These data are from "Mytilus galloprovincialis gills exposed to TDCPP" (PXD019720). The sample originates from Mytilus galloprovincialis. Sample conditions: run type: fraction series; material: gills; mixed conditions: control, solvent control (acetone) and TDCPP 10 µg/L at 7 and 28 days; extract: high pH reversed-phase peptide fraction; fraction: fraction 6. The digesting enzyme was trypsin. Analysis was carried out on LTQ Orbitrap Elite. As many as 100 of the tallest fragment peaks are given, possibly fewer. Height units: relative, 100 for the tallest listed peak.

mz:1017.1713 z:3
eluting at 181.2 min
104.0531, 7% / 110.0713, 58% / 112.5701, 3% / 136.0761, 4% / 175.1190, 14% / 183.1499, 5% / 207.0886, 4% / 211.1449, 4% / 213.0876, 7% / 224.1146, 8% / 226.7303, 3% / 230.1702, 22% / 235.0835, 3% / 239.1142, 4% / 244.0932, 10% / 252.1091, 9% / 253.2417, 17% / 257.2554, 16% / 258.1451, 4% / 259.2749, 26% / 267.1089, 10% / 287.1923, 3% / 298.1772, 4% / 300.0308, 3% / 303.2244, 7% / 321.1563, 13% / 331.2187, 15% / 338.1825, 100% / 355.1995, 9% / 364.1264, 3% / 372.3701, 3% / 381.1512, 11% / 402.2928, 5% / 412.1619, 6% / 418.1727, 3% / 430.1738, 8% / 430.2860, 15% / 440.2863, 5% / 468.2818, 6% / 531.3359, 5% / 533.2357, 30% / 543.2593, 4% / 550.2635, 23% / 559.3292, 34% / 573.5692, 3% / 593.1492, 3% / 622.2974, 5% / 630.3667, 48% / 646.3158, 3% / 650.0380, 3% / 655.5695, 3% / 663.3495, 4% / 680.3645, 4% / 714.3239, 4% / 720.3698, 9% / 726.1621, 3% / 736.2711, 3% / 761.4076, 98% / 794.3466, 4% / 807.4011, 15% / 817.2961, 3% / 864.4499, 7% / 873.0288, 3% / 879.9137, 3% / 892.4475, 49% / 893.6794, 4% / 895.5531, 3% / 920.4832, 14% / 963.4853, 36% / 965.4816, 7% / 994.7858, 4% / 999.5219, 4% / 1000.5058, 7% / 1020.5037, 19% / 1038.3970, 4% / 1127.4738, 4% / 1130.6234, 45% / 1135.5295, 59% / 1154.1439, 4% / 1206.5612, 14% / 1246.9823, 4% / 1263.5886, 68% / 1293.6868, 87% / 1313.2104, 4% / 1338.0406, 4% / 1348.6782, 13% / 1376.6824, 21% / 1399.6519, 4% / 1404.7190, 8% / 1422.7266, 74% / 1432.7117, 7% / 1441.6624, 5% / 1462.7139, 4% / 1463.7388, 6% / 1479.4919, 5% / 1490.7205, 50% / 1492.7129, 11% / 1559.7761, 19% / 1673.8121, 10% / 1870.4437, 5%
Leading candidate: [+229.1629]-TVEAMMAGDAGLNHEYLPISGLPDYR (high)
Elemental formula: C131[13C]4H210N33[15N]O42S2
Error: +1.1 ppm
Explained intensity: 85%
Bonds covered: 23 of 25
Species: Mytilus galloprovincialis
Precursor neutral mass: 3048.492 Da
Residues the ladder does not order: L17-P18, P23-D24
Ions assigned: imm M = 104.0531, imm H = 110.0713, imm Y = 136.0761, y1 = 175.1190, LP-CO internal = 183.1499, LP internal = 211.1449, PD internal = 213.0876, NH-CO internal = 224.1146, tag ion = 230.1702, HE-CO internal = 239.1142, AGD internal = 244.0932, NH internal = 252.1091, ISG internal = 258.1451, HE internal = 267.1089, PIS internal = 298.1772, a1 = 303.2244, y2-NH3 = 321.1563, b1 = 331.2187, y2 = 338.1825, PISG internal = 355.1995, NHE internal = 381.1512, a2 = 402.2928, HEY-H2O internal = 412.1619, HEY internal = 430.1738, b2 = 430.2860, PISGL internal = 468.2818, a3 = 531.3359, y4-NH3 = 533.2357, HEYL internal = 543.2593, y4 = 550.2635, b3 = 559.3292, b4 = 630.3667, y5-NH3 = 646.3158, y5 = 663.3495, y6 = 720.3698, b5 = 761.4076, y7 = 807.4011, a6 = 864.4499, b6 = 892.4475, y8 = 920.4832, b7 = 963.4853, y9-H2O = 999.5219, y9-NH3 = 1000.5058, b8 = 1020.5037, y10 = 1130.6234, b9 = 1135.5295, b10 = 1206.5612, b11 = 1263.5886, y11 = 1293.6868, a12 = 1348.6782, b12 = 1376.6824, y12-H2O = 1404.7190, y12 = 1422.7266, b13 = 1490.7205, y13 = 1559.7761, y14 = 1673.8121